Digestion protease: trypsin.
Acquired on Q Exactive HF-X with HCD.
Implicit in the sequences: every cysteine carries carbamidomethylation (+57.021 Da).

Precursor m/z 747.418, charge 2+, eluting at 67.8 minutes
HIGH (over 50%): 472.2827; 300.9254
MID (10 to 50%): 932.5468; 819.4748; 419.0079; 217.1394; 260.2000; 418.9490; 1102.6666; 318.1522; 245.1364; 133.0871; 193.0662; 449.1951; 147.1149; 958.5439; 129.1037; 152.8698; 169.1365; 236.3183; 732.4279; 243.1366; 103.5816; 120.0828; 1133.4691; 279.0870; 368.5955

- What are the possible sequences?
  IMM(ox)GLLSFIPDLK, very high

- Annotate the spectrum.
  {"immonium F": 120.0828, "y1-H2O": 129.1037, "y1": 147.1149, "a2": 217.1394, "b2": 245.1364, "y2": 260.2000, "internal MM(ox)": 279.0870, "internal M(ox)GL": 318.1522, "b4": 449.1951, "y4": 472.2827, "y7": 819.4748, "y8": 932.5468, "y10": 1102.6666}

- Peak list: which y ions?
  y1, y2, y4, y7, y8 and y10.